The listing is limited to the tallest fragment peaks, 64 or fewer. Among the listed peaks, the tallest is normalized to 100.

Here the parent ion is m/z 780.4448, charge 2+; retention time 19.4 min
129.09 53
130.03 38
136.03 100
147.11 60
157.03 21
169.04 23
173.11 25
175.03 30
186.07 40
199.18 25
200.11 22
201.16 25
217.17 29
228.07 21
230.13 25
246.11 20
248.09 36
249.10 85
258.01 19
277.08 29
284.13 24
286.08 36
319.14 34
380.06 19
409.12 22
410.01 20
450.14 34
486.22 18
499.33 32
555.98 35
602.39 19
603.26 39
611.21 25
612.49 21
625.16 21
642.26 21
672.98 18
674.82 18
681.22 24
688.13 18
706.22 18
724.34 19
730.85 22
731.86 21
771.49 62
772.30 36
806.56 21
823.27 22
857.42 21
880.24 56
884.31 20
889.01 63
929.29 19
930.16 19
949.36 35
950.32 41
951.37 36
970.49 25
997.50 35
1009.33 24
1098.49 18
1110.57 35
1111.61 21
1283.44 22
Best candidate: VTPSRTEIIIMATK
Est. probability: 99%
Mods: none | Formula: C68H122N18O21S | Theoretical neutral mass: 1558.8753 Da | Precursor error: -0.1 ppm | Backbone bonds with an ion: 9 of 13 | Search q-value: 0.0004
Fragment ions:
129.09 53 y1-H2O
130.03 38 unknown
136.03 100 unknown
147.11 60 y1
157.03 21 unknown
169.04 23 unknown
173.11 25 a2
175.03 30 unknown
186.07 40 unknown
199.18 25 unknown
200.11 22 unknown
201.16 25 b2
217.17 29 unknown
228.07 21 unknown
230.13 25 y2-H2O
246.11 20 unknown
248.09 36 y2
249.10 85 unknown
258.01 19 unknown
277.08 29 unknown
284.13 24 unknown
286.08 36 unknown
319.14 34 y3
380.06 19 unknown
409.12 22 unknown
410.01 20 unknown
450.14 34 y4
486.22 18 unknown
499.33 32 b9++
555.98 35 b10++
602.39 19 unknown
603.26 39 unknown
611.21 25 unknown
612.49 21 unknown
625.16 21 unknown
642.26 21 b6
672.98 18 unknown
674.82 18 unknown
681.22 24 unknown
688.13 18 unknown
706.22 18 unknown
724.34 19 unknown
730.85 22 y13++
731.86 21 unknown
771.49 62 parent-H2O++
772.30 36 unknown
806.56 21 unknown
823.27 22 unknown
857.42 21 unknown
880.24 56 unknown
884.31 20 b8
889.01 63 unknown
929.29 19 unknown
930.16 19 unknown
949.36 35 unknown
950.32 41 unknown
951.37 36 unknown
970.49 25 unknown
997.50 35 b9
1009.33 24 unknown
1098.49 18 unknown
1110.57 35 b10
1111.61 21 b10 iso1
1283.44 22 unknown

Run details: Species listed for the study: Drosophila melanogaster and Homo sapiens. The protease here was trypsin. Acquisition was done on Orbitrap Fusion. The fragment scans are low resolution (about ±0.5 m/z).